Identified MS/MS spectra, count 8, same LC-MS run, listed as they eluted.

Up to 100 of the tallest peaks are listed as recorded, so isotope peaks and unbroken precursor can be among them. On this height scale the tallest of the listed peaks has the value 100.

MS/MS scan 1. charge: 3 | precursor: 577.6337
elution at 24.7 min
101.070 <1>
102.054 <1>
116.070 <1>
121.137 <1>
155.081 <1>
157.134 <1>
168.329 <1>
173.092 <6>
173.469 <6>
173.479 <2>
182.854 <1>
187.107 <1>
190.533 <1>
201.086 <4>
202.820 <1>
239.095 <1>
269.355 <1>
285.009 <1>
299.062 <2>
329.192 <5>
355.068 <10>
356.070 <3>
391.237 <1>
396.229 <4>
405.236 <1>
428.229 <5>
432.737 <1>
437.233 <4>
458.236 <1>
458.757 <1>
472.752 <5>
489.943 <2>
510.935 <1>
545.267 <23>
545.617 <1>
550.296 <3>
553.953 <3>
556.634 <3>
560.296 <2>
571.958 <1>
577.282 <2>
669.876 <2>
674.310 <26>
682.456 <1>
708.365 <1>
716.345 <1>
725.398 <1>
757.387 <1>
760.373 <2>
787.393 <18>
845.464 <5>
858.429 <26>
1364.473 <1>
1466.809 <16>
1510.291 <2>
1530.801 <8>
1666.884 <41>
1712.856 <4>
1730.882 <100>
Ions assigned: 116.070 (y1); 329.192 (y3); 458.236 (y4); 545.267 (y5); 674.310 (y6); 787.393 (y7); 858.429 (y8); 1530.801 (y13); 553.953 (y14 3+); 201.086 (b2); 760.373 (b6); 437.233 (b7 2+); 472.752 (b8 2+); 1466.809 (y13-CH4SO); 757.387 (y13-NH3 2+); 428.229 (b7-H2O 2+); 173.092 (a2); 571.958 (p-NH3 3+); 1730.882 (p); 560.296 (int QM(ox)RK); 101.070 (Imm-Q); 102.054 (Imm-E)
Sequence: AEQM(ox)RKIALESEGRP
Match confidence: 99%
Theoretical neutral mass: 1729.8781 Da
Cleavages seen: 10 of 14
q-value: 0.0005

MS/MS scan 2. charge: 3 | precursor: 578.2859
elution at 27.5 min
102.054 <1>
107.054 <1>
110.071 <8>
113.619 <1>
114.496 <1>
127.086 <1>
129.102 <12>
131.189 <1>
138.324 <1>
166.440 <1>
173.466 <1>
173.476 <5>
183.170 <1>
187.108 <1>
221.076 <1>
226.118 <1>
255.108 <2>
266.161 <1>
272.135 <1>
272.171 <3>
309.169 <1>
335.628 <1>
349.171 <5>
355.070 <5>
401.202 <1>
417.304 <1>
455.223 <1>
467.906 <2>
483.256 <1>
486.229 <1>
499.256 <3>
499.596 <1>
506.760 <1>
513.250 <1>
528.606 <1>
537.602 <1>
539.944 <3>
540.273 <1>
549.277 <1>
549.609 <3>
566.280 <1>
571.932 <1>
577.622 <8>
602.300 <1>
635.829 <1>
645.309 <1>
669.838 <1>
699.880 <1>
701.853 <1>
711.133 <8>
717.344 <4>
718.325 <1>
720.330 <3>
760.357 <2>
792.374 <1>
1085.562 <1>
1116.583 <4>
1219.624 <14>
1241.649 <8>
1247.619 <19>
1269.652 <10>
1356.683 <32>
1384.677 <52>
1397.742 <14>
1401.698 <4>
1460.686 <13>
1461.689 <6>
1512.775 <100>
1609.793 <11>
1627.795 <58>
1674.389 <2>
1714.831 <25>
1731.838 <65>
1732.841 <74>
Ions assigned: 221.076 (y2); 349.171 (y3); 486.229 (y4); 718.325 (y6); 539.944 (y13 3+); 272.135 (b2); 401.202 (b6 2+); 1116.583 (b9); 1247.619 (b10); 1384.677 (b11); 1512.775 (b12); 1627.795 (b13); 255.108 (b2-NH3); 1609.793 (b13-H2O); 1219.624 (a10); 1356.683 (a11); 1732.841 (p); 266.161 (int HK); 102.054 (Imm-E); 110.071 (Imm-H)
Sequence: DRPFERTITMHKDS
Match confidence: 99%
Theoretical neutral mass: 1731.8363 Da
Cleavages seen: 9 of 13
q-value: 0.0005

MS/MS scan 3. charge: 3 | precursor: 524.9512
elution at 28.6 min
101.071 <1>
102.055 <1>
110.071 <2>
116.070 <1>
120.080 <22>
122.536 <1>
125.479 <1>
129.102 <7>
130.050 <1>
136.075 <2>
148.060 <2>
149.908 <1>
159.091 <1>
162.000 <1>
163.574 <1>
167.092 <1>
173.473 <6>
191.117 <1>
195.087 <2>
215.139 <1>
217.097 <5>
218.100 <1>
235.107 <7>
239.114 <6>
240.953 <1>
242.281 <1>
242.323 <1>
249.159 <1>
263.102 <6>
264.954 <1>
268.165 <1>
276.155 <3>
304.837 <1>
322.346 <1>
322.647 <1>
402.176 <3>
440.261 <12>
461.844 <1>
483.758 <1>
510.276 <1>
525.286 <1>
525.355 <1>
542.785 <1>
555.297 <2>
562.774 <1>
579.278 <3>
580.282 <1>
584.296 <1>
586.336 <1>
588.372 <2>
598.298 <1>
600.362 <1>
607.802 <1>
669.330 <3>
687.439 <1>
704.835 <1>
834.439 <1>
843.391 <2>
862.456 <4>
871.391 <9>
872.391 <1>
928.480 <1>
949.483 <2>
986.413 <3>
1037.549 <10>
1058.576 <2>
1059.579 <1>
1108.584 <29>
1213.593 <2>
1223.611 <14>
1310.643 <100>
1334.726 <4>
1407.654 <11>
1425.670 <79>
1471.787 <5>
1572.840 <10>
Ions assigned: 148.060 (y1); 276.155 (y2); 588.372 (y5); 687.439 (y6); 1058.576 (y9); 586.336 (y10 2+); 1334.726 (y11); 1471.787 (y12); 239.114 (b2); 402.176 (b3); 130.050 (y1-H2O); 584.296 (b10-NH3 2+); 1572.840 (p); 101.071 (Imm-Q); 102.055 (Imm-E); 110.071 (Imm-H); 136.075 (Imm-Y); 1059.579 (y9 iso1)
Sequence: THYLNEQVKAIKE
Match confidence: 90%
Theoretical neutral mass: 1571.8308 Da
Cleavages seen: 8 of 12
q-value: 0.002
Likely also present: FDSDAASPRGEPRAP (3+, m/z 524.92): 116.070 (y1); 263.102 (b2); 440.261 (y4); 1037.549 (y10); 1108.584 (y11); 1223.611 (y12); 1310.643 (y13); 1425.670 (y14)

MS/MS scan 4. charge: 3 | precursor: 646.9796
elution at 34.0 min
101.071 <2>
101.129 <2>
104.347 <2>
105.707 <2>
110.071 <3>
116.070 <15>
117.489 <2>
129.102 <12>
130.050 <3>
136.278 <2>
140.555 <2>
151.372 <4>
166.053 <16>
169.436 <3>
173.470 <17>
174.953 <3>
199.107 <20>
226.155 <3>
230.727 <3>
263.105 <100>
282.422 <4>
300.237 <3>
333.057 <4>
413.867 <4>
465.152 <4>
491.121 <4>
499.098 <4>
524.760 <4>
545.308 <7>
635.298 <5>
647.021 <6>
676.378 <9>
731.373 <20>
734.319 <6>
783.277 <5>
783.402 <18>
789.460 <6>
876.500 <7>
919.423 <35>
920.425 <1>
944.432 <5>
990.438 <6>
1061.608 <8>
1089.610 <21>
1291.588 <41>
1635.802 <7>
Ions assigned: 166.053 (y1); 263.105 (y2); 676.378 (b5); 789.460 (b6); 876.500 (b7); 1089.610 (b9); 545.308 (b9 2+); 731.373 (b12 2+); 199.107 (y2-CH4SO); 1061.608 (a9); 101.071 (Imm-Q)
Sequence: RKVYELSNVQEDSQPM(ox)
Match confidence: 90%
Theoretical neutral mass: 1937.9153 Da
Cleavages seen: 7 of 15
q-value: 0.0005

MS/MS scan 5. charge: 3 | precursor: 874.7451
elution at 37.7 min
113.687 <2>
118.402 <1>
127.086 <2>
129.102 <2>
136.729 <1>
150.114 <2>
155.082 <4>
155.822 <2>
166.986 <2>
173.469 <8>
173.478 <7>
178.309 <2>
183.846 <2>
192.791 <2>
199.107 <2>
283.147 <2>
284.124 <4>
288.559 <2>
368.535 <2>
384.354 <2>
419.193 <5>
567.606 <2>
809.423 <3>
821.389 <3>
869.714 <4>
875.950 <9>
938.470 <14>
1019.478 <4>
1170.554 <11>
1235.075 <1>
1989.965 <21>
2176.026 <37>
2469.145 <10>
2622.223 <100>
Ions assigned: 1019.478 (y9); 809.423 (y14 2+); 1989.965 (y17); 2176.026 (y18); 155.082 (b2); 284.124 (b3); 127.086 (a2); 2622.223 (p)
Sequence: GPEYWDQETRNVKAQSQTDRVD
Match confidence: 90%
Theoretical neutral mass: 2621.2106 Da
Cleavages seen: 6 of 21
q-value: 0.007

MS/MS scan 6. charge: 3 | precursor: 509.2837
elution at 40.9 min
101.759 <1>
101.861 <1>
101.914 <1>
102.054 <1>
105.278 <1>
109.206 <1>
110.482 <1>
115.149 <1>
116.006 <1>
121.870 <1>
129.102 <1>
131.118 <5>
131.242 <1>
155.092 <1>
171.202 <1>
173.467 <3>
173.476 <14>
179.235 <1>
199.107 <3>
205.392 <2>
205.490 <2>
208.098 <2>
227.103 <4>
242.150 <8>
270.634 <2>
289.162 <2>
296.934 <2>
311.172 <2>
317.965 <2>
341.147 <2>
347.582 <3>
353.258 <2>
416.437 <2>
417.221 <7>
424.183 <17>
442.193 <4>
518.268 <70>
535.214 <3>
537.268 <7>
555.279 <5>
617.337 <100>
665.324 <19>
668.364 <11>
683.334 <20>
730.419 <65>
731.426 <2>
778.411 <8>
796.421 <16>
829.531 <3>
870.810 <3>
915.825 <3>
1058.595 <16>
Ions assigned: 289.162 (y2); 417.221 (y3); 518.268 (y4); 617.337 (y5); 730.419 (y6); 1058.595 (y10); 242.150 (b2); 683.334 (b7); 796.421 (b8); 665.324 (b7-H2O); 778.411 (b8-H2O); 199.107 (int PE-CO); 227.103 (int PE); 341.147 (int PEGG); 442.193 (int PEGGT); 555.279 (int PEGGTI); 102.054 (Imm-E); 731.426 (y6 iso1)
Sequence: IQPEGGTIIVTQNR
Match confidence: 99%
Theoretical neutral mass: 1524.8260 Da
Cleavages seen: 8 of 13
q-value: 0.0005

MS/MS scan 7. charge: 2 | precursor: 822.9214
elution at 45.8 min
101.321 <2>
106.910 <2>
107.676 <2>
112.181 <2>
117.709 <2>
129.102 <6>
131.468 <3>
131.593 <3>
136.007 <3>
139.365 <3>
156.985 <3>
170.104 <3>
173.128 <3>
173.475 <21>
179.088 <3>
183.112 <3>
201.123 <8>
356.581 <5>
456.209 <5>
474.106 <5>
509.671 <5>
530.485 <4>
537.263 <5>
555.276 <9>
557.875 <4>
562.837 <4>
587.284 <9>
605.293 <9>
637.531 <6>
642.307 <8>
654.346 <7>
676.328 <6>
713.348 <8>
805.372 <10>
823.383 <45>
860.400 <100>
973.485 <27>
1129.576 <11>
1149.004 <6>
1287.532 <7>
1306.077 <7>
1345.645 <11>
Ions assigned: 860.400 (y8); 973.485 (y9); 1129.576 (y11); 1345.645 (y13); 201.123 (b2); 183.112 (b2-H2O); 555.276 (b6-H2O); 654.346 (b7-H2O); 173.128 (a2); 642.307 (int PASEEK)
Sequence: VTVDTGVIPASEEKAE
Match confidence: 90%
Theoretical neutral mass: 1643.8254 Da
Cleavages seen: 5 of 15
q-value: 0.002

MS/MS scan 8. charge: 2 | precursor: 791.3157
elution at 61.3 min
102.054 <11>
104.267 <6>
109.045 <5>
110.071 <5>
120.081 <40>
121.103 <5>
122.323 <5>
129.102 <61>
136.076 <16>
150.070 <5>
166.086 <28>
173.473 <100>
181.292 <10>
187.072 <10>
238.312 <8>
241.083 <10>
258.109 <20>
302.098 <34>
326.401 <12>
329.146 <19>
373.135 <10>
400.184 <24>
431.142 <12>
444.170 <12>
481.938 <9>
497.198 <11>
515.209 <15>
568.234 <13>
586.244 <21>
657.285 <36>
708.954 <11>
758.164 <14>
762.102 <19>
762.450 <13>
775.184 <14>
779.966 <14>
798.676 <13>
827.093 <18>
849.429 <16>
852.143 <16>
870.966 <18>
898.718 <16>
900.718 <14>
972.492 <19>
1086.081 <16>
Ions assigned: 166.086 (y1); 187.072 (b2); 258.109 (b3); 329.146 (b4); 444.170 (b5); 515.209 (b6); 586.244 (b7); 657.285 (b8); 497.198 (b6-H2O); 568.234 (b7-H2O); 302.098 (int EDG); 373.135 (int DAAD); 431.142 (int EEDG); 102.054 (Imm-E); 120.081 (Imm-F)
Sequence: ADAADAAAAEEEDGEF
Match confidence: 99%
Theoretical neutral mass: 1580.6114 Da
Cleavages seen: 8 of 15
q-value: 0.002

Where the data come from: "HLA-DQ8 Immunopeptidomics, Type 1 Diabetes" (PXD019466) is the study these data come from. This sample is of Homo sapiens origin. Peptides presented by HLA-DQ8 were immunopurified from one EBV-transformed B lymphoblastoid cell line to identify linear, spliced and modified peptides. The design is a single sample split into HPLC fractions, with no comparison between conditions. Experimental condition: material: B lymphoblastoid cells (EBV-transformed), HLA-DQ8 immunopurified peptides; extract: anti-HLA-DQ immunoaffinity, acid elution. Measurement was carried out with no protease digestion. Acquisition was done on Orbitrap Fusion.